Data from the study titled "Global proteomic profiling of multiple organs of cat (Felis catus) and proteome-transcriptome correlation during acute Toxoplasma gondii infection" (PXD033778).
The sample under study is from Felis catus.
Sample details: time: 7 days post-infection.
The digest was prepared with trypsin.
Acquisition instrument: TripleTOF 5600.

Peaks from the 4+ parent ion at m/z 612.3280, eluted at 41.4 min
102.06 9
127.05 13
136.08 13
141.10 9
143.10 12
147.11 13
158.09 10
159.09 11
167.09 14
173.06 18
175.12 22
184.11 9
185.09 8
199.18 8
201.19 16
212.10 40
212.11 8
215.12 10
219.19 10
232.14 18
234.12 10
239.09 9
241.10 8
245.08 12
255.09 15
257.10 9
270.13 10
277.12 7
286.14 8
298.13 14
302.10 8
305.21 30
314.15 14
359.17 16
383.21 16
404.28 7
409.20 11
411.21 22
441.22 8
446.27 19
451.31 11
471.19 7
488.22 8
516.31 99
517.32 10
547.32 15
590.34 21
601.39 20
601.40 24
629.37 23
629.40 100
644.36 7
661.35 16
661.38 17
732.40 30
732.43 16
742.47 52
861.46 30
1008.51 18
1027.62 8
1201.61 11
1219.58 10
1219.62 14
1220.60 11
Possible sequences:
1) (itraq8)-PGGLLLGDEAPNFEANTTIGR (99%)
Calculated mass: 2445.2807 Da
Precursor mass error: +0.9 ppm
Matched intensity: 53%
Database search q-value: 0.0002
Precursor neutral mass: 2445.283 Da
Peak annotations:
102.06 9 immonium E
127.05 13 ?
136.08 13 ?
141.10 9 ?
143.10 12 ?
147.11 13 ?
158.09 10 y1-NH3
159.09 11 ?
167.09 14 ?
173.06 18 ?
175.12 22 y1
184.11 9 int PN-CO
185.09 8 ?
199.18 8 ?
201.19 16 ?
212.10 40 int PN
212.11 8 ?
215.12 10 y2-NH3
219.19 10 ?
232.14 18 y2
234.12 10 ?
239.09 9 ?
241.10 8 ?
245.08 12 int DE
255.09 15 ?
257.10 9 ?
270.13 10 ?
277.12 7 int FE
286.14 8 int LGD
298.13 14 ?
302.10 8 int GDE
305.21 30 ?
314.15 14 ?
359.17 16 int PNF
383.21 16 ?
404.28 7 ?
409.20 11 ?
411.21 22 ?
441.22 8 ?
446.27 19 y4
451.31 11 ?
471.19 7 ?
488.22 8 ?
516.31 99 b3
517.32 10 ?
547.32 15 y5
590.34 21 ?
601.39 20 ?
601.40 24 ?
629.37 23 ?
629.40 100 b4
644.36 7 ?
661.35 16 y6
661.38 17 ?
732.40 30 y7
732.43 16 ?
742.47 52 b5
861.46 30 y8
1008.51 18 y9
1027.62 8 b8
1201.61 11 y11-H2O
1219.58 10 ?
1219.62 14 y11
1220.60 11 ?